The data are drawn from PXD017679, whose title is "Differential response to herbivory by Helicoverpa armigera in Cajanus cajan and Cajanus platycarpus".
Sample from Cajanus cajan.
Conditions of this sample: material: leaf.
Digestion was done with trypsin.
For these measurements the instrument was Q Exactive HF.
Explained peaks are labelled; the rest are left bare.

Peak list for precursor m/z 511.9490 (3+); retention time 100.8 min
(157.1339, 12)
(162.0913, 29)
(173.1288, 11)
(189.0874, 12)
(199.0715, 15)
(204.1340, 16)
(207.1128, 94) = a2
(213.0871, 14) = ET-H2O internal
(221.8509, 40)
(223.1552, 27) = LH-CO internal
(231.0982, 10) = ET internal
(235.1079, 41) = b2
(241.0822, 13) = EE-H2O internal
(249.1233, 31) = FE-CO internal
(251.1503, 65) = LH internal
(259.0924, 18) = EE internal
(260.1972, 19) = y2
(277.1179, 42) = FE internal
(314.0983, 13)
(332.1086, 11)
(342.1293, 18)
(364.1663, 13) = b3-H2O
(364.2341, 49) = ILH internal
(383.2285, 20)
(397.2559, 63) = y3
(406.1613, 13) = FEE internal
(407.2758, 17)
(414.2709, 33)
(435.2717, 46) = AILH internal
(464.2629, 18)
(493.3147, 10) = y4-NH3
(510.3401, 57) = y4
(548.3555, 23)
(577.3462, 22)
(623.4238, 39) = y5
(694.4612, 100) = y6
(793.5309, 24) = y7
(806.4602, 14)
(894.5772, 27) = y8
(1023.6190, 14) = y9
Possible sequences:
- FSFEETVAILHLK, 99%
Molecular formula: C73H112N16O20; Calculated mass: 1532.8239 Da; Share of listed intensity explained: 72%; Bonds covered: 9 of 12; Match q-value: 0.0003; Taxon: Cajanus cajan; Neutral mass: 1532.825 Da; Residues whose order the peaks leave open: F1-S2, F3-E4, L12-K13